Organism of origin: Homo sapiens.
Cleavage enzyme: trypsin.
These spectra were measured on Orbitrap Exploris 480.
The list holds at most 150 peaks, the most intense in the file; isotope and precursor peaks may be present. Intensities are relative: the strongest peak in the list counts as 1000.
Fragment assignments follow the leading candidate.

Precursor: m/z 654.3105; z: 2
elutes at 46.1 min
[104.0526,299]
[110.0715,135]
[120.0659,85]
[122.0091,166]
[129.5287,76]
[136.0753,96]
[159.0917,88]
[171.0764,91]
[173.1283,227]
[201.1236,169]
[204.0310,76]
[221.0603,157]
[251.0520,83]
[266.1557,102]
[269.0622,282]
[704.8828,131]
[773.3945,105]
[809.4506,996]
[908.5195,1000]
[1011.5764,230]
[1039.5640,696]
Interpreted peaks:
120.07 → y1 +T
269.06 → y2 +C(mmts)
809.45 → b7
908.52 → b8 +V
1039.56 → b9 +M
251.05 → y2-H2O
104.05 → imm. M
Ranking:
- LVRPEVDVMC(mmts)T (confidence 90%)
Mods: methylthio (MMTS) blocking on C10
Chemical formula: C54H94N14O17S3
Monoisotopic mass: 1306.6084 Da
Explained intensity: 65%
From protein: Albumin (ALB, P02768)
Location: 139-149
Organism: Homo sapiens
Observed mass: 1306.606 Da
Cleavage: one end was not made by the enzyme